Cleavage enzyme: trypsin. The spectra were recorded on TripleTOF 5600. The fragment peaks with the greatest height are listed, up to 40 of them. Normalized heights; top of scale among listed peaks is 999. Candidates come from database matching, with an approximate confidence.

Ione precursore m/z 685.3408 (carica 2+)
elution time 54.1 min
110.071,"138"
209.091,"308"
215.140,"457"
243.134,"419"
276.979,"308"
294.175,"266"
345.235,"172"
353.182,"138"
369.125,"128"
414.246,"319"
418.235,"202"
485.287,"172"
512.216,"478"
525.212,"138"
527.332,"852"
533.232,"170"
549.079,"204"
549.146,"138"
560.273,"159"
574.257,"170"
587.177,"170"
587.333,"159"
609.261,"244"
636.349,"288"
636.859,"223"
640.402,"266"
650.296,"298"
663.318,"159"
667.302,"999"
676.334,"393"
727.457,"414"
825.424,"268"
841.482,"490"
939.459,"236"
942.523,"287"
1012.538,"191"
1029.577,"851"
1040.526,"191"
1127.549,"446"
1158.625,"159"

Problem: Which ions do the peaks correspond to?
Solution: 512.216 y4; 825.424 y7 +SLL; 939.459 y8 +N; 1040.526 y9 +T; 1127.549 y10 +S; 243.134 b2 +LE; 414.246 y4-H3PO4; 527.332 y5-H3PO4; 640.402 y6-H3PO4; 727.457 y7-H3PO4; 841.482 y8-H3PO4; 942.523 y9-H3PO4; 1029.577 y10-H3PO4; 1158.625 y11-H3PO4; 215.140 a2; 636.349 precursor-H3PO4²⁺; 676.334 precursor-H2O²⁺

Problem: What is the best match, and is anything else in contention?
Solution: LESTNSLLS(+79.97)IGR - very high

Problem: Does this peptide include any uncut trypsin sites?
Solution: It has none.

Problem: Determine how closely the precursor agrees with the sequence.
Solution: By calculation the m/z is 685.3398, which means an error of +1.5 ppm.

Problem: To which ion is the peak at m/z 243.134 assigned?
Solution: m/z 243.134 is labelled b2, which refers to the first 2 residues (LE), charge 1+.

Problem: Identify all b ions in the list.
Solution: b2.